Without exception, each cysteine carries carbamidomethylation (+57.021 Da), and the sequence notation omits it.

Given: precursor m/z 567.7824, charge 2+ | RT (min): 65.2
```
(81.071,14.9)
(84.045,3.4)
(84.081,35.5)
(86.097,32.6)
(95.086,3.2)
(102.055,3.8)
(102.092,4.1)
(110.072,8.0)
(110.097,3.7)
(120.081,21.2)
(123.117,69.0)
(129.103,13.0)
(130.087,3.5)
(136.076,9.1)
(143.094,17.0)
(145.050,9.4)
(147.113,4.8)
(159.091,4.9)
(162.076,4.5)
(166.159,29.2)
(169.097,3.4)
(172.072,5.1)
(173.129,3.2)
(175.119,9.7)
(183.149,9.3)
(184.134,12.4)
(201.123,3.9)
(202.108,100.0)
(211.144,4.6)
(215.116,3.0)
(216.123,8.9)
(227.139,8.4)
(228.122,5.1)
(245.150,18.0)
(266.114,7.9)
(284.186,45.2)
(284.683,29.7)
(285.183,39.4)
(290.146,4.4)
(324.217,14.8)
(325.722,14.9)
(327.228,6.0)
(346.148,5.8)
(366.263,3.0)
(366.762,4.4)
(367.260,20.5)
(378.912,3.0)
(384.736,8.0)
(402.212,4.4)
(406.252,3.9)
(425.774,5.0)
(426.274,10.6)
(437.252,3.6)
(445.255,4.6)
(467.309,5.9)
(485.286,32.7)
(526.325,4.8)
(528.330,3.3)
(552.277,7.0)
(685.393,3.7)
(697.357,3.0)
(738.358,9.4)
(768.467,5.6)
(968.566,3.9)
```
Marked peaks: imm(E-H2O) at 84.045, imm(L/I) at 86.097, a1 at 102.055, imm(Y) at 136.076, imm(W) at 159.091, y1 at 175.119, b3-H2O at 266.114, y3 at 437.252, y4 at 552.277, y5 at 738.358
Proposed peptide: EGPLWDVYR
Probability correct: 0.90
Modified residues: none; Mass error: -0.3 ppm; Source protein: HAD-like protein (Esi_0180_0054, D7FNV9); Residues: 194-202; Precursor neutral mass: 1133.550 Da; Stretches of unproven order: E1-L4, V7-Y8

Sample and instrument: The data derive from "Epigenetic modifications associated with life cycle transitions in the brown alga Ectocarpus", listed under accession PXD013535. Sample source (organism): Ectocarpus siliculosus. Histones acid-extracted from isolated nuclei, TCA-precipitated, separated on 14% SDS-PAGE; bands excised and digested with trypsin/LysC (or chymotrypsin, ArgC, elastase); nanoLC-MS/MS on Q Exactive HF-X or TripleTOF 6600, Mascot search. Recorded for this sample: strain: Ec32; material: histones from isolated nuclei; extract: acid-extracted histones, SDS-PAGE gel band, protease digest. Enzyme: trypsin. The peptide ions were fragmented by HCD; the mass spectrometer was Q Exactive HF-X.